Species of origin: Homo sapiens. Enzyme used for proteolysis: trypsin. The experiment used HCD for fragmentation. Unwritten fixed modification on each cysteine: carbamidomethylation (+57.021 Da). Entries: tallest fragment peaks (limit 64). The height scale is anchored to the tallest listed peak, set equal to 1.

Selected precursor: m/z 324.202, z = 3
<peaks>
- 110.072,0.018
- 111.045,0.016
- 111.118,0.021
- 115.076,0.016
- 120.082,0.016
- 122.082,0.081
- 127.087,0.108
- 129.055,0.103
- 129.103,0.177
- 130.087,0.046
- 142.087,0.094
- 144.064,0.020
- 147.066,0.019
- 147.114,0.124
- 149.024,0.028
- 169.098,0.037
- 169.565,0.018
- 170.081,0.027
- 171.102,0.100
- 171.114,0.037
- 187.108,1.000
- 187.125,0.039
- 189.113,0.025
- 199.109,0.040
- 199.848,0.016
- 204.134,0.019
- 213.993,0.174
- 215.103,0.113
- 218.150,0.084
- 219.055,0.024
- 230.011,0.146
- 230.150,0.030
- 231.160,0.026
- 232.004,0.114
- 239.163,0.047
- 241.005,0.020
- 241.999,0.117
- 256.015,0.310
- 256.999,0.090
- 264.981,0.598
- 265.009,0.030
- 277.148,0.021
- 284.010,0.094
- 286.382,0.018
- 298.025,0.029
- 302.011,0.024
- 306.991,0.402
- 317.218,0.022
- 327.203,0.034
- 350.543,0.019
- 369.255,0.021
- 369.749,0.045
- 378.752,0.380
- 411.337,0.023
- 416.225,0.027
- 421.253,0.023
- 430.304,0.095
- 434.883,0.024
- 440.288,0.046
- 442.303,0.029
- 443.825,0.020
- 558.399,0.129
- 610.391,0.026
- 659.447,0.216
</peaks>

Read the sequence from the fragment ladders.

With m/z 324.202 and charge 3+, the precursor has a neutral mass of 969.584 Da.

y ions, from the C-terminus, starting at water plus a proton (19.018):
y1 147.114: +128.096 = K
y2 218.150: +71.036 = A
y3 317.218: +99.068 = V
y4 430.304: +113.086 = L/I
y5 558.399: +128.095 = K
y6 659.447: +101.048 = T
Last y -> MH+ (whole peptide): 311.14 = residues left unassigned

These singly charged ions give only part of the sequence: [311.14 Da]TKLVAK. I and L are not distinguished.

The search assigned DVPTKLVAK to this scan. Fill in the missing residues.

The gap of 311.14 is DVP, calculated 311.148.
Total: 969.586 Da calculated, 969.584 Da from the precursor.

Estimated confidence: almost certain, 99%
Matched peaks: 129.103 y1-H2O, 130.087 y1-NH3, 147.114 y1, 187.108 a2, 215.103 b2, 218.150 y2, 317.218 y3, 327.203 int. PTK, 369.749 y7-H2O++, 378.752 y7++, 430.304 y4, 440.288 int. PTKL, 442.303 int. TKLV, 558.399 y5, 610.391 int. PTKLVA, 659.447 y6